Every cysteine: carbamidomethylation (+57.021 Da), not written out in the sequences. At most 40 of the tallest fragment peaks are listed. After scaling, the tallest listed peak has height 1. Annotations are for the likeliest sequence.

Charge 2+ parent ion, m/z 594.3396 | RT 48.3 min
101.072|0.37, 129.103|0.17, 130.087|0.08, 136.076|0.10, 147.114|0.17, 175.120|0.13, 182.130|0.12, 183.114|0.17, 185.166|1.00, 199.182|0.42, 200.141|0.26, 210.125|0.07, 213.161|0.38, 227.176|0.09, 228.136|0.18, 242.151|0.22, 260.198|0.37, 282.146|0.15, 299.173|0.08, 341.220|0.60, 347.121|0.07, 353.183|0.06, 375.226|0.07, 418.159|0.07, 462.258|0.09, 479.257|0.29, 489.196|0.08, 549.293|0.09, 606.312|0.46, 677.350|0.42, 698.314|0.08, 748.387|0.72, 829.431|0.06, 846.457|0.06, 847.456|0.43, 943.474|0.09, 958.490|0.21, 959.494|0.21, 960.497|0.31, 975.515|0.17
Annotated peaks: 101.072 is imm. Q, 129.103 is y1-H2O, 130.087 is y1-NH3, 147.114 is y1, 185.166 is a2, 200.141 is QV-CO internal, 213.161 is b2, 228.136 is QV internal, 242.151 is IQ internal, 260.198 is y2, 299.173 is QVA internal, 341.220 is b3, 347.121 is GSSN[Deamidated] internal, 375.226 is y3, 462.258 is y4, 479.257 is y10-H2O++, 549.293 is y5, 606.312 is y6, 677.350 is y7, 748.387 is y8, 847.456 is y9, 958.490 is y10-NH3, 959.494 is y10-NH3 iso1, 975.515 is y10
First choice: VIQVAAGSSN[Deamidated]LK (confidence 99%)
PTMs: deamidation on N10; Formula: C51H90N14O18; Explained intensity: 78%; Cleavages seen: 10 of 11; Protein: Aldehyde dehydrogenase, mitochondrial (ALDH2, P05091); Species: Homo sapiens

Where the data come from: Species: Homo sapiens. Proteins were cut into peptides with trypsin. Fragmented using HCD.